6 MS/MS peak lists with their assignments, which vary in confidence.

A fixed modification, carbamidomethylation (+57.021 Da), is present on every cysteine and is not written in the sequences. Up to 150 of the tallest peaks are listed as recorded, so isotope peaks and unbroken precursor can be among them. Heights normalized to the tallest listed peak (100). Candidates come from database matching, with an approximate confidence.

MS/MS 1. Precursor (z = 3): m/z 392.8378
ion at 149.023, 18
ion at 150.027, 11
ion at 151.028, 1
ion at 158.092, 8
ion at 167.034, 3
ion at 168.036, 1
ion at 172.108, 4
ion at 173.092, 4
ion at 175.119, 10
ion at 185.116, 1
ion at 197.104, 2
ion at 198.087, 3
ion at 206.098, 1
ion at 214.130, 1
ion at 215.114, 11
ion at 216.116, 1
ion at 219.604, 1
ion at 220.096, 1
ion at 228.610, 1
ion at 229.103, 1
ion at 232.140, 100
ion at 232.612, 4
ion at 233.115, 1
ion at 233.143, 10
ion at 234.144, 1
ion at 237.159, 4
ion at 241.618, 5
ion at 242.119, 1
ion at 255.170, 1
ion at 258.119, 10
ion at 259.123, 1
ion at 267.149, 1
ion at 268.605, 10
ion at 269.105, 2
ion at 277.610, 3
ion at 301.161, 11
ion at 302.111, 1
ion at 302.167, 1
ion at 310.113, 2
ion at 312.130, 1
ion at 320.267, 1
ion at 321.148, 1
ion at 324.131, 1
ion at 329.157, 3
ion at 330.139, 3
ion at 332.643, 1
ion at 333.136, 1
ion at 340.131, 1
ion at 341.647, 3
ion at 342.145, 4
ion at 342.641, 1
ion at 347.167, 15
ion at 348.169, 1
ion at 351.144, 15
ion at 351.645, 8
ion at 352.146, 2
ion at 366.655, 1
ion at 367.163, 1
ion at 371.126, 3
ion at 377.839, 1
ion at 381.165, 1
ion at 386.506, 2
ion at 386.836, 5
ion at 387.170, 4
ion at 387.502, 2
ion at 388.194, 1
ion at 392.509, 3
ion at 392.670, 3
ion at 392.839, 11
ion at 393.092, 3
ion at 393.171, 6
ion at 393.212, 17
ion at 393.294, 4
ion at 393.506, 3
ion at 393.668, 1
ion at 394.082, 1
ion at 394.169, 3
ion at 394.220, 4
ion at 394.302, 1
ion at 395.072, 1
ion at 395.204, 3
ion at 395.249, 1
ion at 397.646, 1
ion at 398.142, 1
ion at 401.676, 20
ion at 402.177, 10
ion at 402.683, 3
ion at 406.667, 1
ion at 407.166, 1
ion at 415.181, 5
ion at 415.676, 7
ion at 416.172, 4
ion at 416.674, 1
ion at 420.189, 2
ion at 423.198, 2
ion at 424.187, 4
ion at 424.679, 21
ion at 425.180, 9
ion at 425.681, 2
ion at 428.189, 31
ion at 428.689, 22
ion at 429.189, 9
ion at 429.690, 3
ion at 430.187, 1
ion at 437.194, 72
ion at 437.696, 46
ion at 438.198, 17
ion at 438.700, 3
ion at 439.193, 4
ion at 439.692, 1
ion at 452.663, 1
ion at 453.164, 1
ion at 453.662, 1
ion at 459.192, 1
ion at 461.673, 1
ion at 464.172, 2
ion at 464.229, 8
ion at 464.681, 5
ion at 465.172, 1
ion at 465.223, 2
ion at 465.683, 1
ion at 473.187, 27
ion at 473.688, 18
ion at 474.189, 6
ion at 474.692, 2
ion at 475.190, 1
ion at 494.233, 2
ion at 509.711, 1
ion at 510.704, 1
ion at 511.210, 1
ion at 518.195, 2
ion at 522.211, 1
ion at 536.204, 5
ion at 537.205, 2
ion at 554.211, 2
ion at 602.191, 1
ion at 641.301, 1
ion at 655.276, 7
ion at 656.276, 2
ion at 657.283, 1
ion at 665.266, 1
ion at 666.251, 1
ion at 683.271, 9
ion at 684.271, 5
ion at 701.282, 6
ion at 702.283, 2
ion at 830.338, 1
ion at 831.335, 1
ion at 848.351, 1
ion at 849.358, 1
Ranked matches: unassigned

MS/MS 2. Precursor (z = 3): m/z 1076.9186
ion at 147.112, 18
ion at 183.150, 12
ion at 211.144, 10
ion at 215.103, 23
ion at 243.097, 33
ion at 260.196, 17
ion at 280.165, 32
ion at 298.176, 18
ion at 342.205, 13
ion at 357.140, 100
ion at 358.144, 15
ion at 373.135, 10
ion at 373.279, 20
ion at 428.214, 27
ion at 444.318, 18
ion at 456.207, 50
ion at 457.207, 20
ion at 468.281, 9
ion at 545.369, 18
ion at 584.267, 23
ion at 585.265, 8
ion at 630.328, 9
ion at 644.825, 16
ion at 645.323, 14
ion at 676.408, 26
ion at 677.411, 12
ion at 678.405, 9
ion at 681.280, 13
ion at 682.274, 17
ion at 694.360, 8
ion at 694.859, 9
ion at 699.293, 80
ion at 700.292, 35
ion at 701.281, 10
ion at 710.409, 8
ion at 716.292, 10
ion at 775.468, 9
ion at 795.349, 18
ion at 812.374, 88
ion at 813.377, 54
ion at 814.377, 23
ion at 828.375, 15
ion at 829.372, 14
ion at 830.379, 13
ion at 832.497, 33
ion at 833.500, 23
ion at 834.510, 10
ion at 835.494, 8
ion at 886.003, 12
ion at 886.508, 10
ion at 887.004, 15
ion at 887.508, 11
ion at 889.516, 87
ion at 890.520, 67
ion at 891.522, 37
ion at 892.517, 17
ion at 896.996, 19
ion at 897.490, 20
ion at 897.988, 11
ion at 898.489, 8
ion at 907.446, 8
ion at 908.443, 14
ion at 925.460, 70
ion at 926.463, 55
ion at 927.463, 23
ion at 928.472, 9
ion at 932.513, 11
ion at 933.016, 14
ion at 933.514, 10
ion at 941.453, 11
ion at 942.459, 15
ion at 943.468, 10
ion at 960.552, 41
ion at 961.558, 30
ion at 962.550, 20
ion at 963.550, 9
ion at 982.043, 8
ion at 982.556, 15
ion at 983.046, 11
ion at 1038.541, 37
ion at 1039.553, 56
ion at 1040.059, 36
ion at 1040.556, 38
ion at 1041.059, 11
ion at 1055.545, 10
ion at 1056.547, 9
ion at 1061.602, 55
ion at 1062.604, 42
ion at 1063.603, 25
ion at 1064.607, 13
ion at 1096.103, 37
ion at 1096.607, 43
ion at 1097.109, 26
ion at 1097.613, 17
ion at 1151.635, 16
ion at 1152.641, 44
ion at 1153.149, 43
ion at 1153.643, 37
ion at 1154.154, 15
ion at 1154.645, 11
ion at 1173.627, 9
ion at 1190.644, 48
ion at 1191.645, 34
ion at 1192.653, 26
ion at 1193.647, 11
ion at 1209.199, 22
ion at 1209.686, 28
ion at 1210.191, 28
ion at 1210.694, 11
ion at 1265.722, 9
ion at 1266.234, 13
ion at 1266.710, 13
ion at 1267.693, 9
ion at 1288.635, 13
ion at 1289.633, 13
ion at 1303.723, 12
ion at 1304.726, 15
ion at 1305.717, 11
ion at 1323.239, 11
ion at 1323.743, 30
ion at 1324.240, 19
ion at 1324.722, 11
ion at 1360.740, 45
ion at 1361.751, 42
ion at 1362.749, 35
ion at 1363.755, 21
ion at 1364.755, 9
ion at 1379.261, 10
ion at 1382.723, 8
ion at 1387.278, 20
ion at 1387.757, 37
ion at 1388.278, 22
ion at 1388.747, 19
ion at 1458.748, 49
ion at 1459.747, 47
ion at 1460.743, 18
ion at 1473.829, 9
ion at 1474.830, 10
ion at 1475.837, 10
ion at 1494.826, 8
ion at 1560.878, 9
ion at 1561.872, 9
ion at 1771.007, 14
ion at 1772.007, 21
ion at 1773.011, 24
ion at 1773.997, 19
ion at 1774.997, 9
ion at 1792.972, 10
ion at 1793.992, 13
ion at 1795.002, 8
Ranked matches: no reliable match

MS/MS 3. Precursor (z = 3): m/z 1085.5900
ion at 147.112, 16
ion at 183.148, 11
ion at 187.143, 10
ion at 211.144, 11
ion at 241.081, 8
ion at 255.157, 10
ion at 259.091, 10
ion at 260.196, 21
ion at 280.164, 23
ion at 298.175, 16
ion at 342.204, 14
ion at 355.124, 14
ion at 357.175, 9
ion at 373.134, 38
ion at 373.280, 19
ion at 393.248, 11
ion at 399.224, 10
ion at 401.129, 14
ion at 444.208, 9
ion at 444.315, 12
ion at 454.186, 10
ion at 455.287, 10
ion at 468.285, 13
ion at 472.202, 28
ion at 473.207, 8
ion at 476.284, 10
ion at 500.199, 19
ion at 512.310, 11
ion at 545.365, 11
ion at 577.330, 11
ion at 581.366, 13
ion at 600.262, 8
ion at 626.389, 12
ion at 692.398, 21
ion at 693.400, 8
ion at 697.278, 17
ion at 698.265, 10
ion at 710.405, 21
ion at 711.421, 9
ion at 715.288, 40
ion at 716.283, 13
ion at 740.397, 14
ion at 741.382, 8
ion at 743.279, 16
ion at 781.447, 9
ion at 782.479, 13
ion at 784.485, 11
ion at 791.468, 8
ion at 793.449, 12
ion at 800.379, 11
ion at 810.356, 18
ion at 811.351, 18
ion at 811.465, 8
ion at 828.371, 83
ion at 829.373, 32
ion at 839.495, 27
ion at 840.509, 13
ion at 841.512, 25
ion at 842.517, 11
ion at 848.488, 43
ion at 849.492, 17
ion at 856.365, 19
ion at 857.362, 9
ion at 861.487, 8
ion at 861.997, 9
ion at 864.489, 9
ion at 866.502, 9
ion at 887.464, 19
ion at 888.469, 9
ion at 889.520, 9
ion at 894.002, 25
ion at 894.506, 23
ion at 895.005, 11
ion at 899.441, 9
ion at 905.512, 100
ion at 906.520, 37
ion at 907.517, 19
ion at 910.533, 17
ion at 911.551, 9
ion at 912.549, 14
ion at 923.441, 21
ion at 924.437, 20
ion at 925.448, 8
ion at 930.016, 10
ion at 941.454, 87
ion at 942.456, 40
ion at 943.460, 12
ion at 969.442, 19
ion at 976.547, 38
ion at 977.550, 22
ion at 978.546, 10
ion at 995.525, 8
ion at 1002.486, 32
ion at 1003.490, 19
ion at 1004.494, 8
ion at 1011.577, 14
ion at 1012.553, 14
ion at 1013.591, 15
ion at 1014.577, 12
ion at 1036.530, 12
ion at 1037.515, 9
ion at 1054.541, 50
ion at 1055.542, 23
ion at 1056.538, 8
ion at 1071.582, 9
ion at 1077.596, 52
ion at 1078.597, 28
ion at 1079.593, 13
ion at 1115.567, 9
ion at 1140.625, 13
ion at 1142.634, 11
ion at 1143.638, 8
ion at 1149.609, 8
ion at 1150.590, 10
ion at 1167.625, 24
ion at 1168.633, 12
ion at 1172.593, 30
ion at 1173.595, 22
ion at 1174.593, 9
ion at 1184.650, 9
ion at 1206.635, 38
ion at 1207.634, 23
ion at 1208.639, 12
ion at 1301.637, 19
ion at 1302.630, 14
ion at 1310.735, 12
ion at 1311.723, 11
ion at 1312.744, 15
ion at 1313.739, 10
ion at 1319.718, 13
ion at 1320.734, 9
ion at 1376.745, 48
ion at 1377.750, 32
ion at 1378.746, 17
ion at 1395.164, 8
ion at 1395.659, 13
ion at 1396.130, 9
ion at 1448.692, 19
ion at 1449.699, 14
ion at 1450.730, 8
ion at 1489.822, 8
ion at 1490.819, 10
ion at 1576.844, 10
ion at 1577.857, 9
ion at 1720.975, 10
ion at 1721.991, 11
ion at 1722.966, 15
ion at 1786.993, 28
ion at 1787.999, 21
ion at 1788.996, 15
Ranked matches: unassigned

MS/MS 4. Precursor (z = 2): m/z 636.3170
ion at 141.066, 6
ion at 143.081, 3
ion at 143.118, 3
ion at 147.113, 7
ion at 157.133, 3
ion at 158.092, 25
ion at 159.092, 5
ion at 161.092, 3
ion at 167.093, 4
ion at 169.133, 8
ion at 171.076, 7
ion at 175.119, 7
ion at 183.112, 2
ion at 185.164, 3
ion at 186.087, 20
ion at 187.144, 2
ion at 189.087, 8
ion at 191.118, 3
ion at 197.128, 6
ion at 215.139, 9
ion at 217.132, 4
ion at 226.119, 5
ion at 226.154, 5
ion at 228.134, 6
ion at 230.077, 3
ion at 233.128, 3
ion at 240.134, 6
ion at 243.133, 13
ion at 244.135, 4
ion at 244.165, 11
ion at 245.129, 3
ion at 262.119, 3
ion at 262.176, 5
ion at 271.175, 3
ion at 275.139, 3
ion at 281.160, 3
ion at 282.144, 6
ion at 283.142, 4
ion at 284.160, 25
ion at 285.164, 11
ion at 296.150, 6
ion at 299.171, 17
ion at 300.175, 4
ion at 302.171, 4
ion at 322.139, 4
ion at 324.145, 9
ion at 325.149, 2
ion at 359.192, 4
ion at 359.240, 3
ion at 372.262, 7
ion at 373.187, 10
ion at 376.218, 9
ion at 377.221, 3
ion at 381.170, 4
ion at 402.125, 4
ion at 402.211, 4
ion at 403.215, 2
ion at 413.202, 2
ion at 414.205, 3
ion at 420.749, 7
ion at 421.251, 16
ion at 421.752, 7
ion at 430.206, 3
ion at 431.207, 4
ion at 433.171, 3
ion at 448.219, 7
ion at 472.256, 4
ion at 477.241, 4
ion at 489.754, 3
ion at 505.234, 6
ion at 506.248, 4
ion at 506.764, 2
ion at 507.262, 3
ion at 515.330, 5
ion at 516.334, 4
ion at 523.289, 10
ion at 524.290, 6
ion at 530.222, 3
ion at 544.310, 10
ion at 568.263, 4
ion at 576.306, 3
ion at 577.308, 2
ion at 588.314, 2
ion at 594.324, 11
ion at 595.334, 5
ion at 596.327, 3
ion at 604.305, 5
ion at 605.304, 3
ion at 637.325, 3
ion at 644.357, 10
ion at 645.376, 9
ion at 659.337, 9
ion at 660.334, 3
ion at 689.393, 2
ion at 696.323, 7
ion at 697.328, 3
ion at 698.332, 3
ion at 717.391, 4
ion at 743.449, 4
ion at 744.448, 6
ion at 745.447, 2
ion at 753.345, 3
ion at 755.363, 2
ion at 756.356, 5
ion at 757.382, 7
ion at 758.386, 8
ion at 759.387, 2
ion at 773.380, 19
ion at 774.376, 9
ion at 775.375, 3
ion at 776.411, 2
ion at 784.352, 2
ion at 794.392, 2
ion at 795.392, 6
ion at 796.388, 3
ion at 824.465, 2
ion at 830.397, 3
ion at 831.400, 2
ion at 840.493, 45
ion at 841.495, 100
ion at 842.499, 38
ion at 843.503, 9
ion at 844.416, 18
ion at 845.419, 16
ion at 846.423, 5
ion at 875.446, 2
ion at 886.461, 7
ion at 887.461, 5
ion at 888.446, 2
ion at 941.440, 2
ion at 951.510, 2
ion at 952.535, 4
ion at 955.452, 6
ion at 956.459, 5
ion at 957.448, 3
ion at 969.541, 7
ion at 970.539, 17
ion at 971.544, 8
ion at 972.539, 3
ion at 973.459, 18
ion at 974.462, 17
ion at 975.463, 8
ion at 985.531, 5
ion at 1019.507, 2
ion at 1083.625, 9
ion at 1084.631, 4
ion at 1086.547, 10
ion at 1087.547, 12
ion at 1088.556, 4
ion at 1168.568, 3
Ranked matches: no confident match

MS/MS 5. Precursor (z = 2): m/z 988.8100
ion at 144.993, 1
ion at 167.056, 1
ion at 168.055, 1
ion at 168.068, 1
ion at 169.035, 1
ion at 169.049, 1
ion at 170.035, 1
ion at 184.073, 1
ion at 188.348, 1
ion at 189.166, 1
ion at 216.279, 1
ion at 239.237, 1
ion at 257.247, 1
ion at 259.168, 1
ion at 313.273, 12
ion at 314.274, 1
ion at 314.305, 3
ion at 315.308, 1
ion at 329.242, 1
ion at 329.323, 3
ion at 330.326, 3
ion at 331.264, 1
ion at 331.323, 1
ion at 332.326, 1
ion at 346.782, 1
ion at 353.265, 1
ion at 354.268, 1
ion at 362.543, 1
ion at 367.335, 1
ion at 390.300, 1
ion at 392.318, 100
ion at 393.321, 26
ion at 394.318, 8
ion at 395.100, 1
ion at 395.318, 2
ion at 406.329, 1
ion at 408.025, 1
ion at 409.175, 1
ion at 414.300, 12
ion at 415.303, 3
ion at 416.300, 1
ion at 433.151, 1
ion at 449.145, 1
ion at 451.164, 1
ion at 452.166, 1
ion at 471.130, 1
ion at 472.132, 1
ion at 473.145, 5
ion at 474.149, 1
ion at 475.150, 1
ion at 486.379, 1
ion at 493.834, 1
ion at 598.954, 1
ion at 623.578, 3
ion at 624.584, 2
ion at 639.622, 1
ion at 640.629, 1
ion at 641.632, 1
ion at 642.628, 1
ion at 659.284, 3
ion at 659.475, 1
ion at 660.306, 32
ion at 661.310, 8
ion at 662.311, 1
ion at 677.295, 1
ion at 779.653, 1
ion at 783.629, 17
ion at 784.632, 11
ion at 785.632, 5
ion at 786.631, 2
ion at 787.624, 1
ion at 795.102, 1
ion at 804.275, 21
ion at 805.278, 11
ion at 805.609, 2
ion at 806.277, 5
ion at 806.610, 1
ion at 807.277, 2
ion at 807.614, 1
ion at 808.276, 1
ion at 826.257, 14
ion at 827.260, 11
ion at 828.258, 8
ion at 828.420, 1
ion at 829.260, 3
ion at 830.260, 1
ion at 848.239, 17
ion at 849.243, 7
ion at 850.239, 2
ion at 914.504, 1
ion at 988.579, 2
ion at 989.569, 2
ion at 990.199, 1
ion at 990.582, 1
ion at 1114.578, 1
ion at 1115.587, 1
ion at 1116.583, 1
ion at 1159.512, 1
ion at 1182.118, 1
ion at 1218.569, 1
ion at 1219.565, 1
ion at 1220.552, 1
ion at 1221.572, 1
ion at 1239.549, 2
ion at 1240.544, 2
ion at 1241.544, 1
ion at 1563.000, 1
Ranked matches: unknown

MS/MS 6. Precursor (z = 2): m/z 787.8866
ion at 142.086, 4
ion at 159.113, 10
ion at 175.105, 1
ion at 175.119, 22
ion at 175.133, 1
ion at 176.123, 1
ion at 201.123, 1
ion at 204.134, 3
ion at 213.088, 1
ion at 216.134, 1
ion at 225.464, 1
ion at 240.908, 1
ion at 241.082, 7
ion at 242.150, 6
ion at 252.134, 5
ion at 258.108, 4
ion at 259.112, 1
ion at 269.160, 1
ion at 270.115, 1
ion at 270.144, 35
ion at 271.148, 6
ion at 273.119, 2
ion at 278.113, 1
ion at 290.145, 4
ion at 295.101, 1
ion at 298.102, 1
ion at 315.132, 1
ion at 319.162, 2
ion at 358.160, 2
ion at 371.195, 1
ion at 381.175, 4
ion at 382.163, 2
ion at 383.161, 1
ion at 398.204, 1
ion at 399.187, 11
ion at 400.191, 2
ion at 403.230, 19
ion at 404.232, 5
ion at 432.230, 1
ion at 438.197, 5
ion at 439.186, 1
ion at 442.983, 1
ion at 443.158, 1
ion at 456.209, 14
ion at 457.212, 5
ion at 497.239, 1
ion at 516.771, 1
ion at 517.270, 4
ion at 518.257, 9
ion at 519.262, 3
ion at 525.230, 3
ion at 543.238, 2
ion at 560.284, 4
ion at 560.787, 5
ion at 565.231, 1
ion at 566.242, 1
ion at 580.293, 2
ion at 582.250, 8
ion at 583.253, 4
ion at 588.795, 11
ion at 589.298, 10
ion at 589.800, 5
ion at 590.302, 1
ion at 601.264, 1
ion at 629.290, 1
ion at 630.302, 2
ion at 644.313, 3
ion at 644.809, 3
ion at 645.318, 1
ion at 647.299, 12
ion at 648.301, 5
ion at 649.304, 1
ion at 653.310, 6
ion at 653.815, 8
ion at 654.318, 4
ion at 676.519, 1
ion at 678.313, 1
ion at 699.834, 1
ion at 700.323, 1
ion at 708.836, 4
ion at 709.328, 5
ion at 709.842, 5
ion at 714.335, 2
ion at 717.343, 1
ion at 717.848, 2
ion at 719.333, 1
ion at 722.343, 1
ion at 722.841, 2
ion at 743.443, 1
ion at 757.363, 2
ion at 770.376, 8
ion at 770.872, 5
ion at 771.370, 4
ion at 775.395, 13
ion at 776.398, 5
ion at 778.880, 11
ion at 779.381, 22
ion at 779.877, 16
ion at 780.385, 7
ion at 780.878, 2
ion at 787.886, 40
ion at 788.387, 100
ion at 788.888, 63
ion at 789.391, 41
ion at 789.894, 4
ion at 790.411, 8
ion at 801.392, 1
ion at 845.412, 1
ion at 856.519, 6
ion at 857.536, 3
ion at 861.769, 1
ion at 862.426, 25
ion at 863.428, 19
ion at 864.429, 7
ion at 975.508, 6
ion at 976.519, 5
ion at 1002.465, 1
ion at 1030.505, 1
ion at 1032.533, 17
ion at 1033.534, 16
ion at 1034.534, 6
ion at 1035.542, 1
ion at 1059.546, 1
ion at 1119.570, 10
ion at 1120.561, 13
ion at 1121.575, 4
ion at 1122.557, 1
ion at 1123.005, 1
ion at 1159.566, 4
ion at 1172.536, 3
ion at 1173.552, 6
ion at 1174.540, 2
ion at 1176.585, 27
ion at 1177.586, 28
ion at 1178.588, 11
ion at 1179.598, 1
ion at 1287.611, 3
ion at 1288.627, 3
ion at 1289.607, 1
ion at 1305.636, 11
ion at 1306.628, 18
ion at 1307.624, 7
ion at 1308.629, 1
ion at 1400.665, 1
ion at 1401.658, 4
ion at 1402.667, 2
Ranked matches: unassigned

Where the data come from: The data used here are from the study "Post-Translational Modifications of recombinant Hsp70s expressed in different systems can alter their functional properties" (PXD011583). The study examines post-translational modifications (phosphorylation, ubiquitination, acetylation) of recombinant Hsp70 proteins produced in different expression systems, and whether these modifications alter their functional properties. Purified proteins were separated by SDS-PAGE and gel sections were analysed by LC-MS/MS with an inclusion list of predicted modified peptides. Acquisition was done on Q Exactive.